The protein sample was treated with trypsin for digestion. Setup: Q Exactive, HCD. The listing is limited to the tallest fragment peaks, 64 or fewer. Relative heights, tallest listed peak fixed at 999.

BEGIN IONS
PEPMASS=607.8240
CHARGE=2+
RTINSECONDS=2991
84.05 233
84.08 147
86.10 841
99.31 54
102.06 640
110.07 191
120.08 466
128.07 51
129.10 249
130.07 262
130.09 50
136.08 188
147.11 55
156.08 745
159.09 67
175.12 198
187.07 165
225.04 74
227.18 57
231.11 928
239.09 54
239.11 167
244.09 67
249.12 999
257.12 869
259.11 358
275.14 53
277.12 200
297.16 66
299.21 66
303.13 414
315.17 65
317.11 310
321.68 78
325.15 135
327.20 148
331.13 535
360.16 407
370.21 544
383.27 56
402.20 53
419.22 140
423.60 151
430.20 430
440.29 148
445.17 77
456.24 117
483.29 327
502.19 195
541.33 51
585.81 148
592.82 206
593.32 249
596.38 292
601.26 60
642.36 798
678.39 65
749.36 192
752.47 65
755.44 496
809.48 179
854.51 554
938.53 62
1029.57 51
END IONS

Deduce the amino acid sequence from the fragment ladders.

The neutral mass is 1213.633 Da for the 2+ precursor at m/z 607.8240.

For the y series, read from the C-terminus and start from water plus a proton (19.018):
y1 156.08: +137.06 = H
y2 257.12: +101.04 = T
y3 370.21: +113.09 = L/I
y4 483.29: +113.08 = L/I
y5 596.38: +113.09 = L/I
y(n) 752.47: +156.09 = a gap, perhaps R, or G + V
y(n) 809.48: +57.01 = G
y(n) 938.53: +129.05 = E
Subtracting the last y ion from MH+: 276.11 = a gap, perhaps E + F

Together the steps give {276.11}EG{156.09}LLLTH, with each open stretch written as its mass. L is written for L/I.

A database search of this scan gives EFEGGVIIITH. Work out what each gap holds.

The gap of 276.11 is EF, calculated 276.111.
The gap of 156.09 is GV, calculated 156.090.
Total: 1213.634 Da calculated, 1213.633 Da from the precursor.

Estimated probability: 0.99
Peak annotations:
y1: 156.08
y2: 257.12
y3: 370.21
y4: 483.29
y5: 596.38
y7: 752.47
y8: 809.48
y9: 938.53
b2: 277.12
y2-H2O: 239.11
b2-H2O: 259.11
b4-H2O: 445.17
b5-H2O: 502.19
b6-H2O: 601.26
a1: 102.06
a2: 249.12
internal EG: 187.07
internal II: 227.18
internal EGG: 244.09
internal GGVI: 327.20
internal GVII: 383.27
imm E-H2O: 84.05
imm L/I: 86.10
imm H: 110.07
imm F: 120.08